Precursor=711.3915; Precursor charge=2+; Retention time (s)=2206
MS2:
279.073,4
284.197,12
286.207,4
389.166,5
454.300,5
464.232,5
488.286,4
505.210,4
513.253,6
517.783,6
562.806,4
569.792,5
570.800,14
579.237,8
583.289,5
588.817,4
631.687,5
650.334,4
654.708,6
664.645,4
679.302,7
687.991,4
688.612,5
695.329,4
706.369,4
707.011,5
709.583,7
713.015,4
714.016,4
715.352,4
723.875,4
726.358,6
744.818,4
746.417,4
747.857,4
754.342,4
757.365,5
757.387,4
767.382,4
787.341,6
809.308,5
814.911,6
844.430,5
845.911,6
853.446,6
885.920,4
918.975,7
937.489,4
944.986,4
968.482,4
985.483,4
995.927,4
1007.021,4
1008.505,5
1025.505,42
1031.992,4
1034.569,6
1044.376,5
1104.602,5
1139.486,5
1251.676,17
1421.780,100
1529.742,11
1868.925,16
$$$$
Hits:
#1 AVLIGDEVHVAGNK - 99%
Precursor mass error: +0.7 ppm
Matched intensity: 42%
Cleavages seen: 7 of 13
Neutral mass: 1420.768 Da
Residues whose order the peaks leave open: A1-V2, E7-H9, V10-A11, G12-K14
Marked peaks: b3 at 284.197, b5 at 454.300, y5 at 488.286, y10 2+ at 513.253, y11 2+ at 569.792, y8 at 853.446, y9 at 968.482, y10 at 1025.505, b11 at 1104.602, y12 at 1251.676, precursor at 1421.780

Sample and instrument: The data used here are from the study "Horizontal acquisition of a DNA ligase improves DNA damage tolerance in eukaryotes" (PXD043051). Taxonomy: Adineta vaga. Conditions of this sample: material: whole animal soluble protein extract. The peptides result from digestion with trypsin. MS used: timsTOF Pro.